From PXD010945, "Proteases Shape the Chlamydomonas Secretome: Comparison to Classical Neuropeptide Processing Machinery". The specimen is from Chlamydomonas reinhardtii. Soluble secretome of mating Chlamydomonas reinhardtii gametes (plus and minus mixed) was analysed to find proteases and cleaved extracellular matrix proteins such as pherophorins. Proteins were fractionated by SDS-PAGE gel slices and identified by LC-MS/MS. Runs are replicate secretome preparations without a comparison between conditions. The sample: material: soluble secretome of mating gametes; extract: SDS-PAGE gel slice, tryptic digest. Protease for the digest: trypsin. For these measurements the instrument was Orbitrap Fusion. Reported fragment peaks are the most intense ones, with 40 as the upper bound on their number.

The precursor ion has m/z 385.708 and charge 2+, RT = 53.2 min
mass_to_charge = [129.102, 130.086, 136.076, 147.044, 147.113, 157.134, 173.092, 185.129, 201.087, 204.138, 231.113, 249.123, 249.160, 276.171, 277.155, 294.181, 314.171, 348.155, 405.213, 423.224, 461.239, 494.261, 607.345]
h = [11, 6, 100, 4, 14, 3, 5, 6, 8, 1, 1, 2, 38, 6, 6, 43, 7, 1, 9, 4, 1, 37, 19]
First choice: KSSSSFK
Probability: 0.90
Mods: none; Elemental formula: C33H55N9O12; Bond coverage: 2 of 6; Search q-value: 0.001; Source protein: LsmAD domain-containing protein (CHLRE_01g063997v5, A0A2K3E8H7); Location: 503-509; Precursor neutral mass: 769.401 Da
Identified fragments: 147.113 = y1+ +K, 294.181 = y2+ +F, 129.102 = y1-H2O+, 130.086 = y1-NH3+, 276.171 = y2-H2O+, 277.155 = y2-NH3+